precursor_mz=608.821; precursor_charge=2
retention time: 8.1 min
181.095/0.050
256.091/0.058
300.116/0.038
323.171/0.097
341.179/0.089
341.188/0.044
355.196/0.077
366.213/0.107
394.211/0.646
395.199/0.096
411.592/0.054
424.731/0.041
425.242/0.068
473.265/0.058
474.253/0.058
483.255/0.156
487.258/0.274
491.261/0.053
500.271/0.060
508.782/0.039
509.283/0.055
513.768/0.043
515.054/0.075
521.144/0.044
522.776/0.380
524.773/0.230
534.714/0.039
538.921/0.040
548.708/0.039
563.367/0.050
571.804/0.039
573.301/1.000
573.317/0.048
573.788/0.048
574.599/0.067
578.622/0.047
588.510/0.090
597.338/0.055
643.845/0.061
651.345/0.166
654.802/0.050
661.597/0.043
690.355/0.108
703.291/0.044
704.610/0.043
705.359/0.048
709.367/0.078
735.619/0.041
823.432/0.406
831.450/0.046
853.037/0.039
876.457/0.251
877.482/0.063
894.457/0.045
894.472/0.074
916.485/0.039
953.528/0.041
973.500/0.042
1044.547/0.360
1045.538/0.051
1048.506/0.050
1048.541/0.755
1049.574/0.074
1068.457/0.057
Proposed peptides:
- APPGAPEKQPAPG: secure
Explained intensity: 69%
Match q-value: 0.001
Protein: Synaptophysin (Syp, Q62277)
Protein's organism: Mus musculus
Fragment assignments: 323.171 (b4), 341.179 (y4), 355.196 (internal PEK), 366.213 (a5), 394.211 (b5), 483.255 (internal PEKQ), 487.258 (b10^2+), 491.261 (b6), 513.768 (b11-H2O^2+), 522.776 (b11^2+), 524.773 (y11^2+), 573.301 (y12^2+), 597.338 (y6), 651.345 (internal PEKQPA), 823.432 (y8), 876.457 (b9), 894.472 (y9), 973.500 (b10), 1044.547 (b11), 1048.541 (y11)

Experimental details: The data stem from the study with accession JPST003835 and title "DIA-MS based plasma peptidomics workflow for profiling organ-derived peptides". This one is from Mus musculus. Recorded for this sample: material: hippocampus; extract: endogenous peptide extract. The peptides were not produced by a protease digestion step. MS/MS acquired on timsTOF HT.